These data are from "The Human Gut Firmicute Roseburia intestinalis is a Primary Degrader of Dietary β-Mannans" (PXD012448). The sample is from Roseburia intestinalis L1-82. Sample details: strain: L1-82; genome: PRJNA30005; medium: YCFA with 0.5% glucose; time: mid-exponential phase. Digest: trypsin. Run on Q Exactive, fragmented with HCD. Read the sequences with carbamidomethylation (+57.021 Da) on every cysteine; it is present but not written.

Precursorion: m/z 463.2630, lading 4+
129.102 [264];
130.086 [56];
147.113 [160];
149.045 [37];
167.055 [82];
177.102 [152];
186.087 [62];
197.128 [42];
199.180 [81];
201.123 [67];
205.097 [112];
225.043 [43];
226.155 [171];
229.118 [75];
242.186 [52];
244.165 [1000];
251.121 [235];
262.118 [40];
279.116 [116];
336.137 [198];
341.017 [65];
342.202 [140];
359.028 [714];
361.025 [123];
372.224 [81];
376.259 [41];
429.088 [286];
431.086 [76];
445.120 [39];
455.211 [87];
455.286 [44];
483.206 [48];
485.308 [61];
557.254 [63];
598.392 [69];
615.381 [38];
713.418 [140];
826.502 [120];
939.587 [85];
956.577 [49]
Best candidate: MFGFGQLIDILKKDPK (prob. 0.90)
Mods: none
Elemental formula: C87H140N20O22S
Explained intensity: 51%
From protein: Phosphate acetyltransferase (pta, C7GFE6)
Position in protein: 20-35
Organism: Roseburia intestinalis
Precursor neutral mass: 1849.023 Da
Matched peaks: 129.102: y1-H2O+; 130.086: y1-NH3+; 147.113: y1+; 226.155: y2-H2O+; 244.165: y2+; 251.121: a2+; 262.118: internal GFG; 279.116: b2+; 336.137: b3+; 342.202: internal LID; 372.224: internal KKD; 455.211: a4+; 455.286: internal LIDI; 483.206: b4+; 485.308: internal LKKD; 615.381: y5+; 956.577: y8+